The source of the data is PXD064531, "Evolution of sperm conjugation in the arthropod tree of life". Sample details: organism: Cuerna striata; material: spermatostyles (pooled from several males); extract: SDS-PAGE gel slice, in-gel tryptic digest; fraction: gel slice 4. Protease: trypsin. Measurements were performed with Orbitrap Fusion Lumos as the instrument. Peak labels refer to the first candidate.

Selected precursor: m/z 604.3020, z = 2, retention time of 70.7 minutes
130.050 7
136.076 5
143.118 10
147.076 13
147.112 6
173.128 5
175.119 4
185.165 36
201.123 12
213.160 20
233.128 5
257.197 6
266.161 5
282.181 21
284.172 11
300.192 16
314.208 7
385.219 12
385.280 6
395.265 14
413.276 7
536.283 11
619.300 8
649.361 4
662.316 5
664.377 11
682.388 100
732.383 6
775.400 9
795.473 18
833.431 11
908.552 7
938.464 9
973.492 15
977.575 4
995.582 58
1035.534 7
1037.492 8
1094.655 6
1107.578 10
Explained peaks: y1 +K = 147.112, y5 = 619.300, y6 +L = 732.383, y7 +T = 833.431, y9 +GM[+15.9949] = 1037.492, y9-CH4SO = 973.492, a2 = 143.118
Proposed sequence: GLGM[+15.9949]TLGHMFK
P(correct): 0.90
Alternatives: none in contention
Elemental formula: C53H86N14O14S2 | Theoretical neutral mass: 1206.5889 Da | Cleavages seen: 5 of 10 | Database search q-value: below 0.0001 | Precursor neutral mass: 1206.589 Da | Order not shown by the fragments: G1-L2, G3-M4, G7-F10
Another precursor seems to contribute: IVSLIPSITHK [z=2] - b2 = 213.160, y2 = 284.172, b3 = 300.192, y3 = 385.219, b4 = 413.276, y6 = 682.388, y7 = 795.473, y8 = 908.552, y9 = 995.582, y10 = 1094.655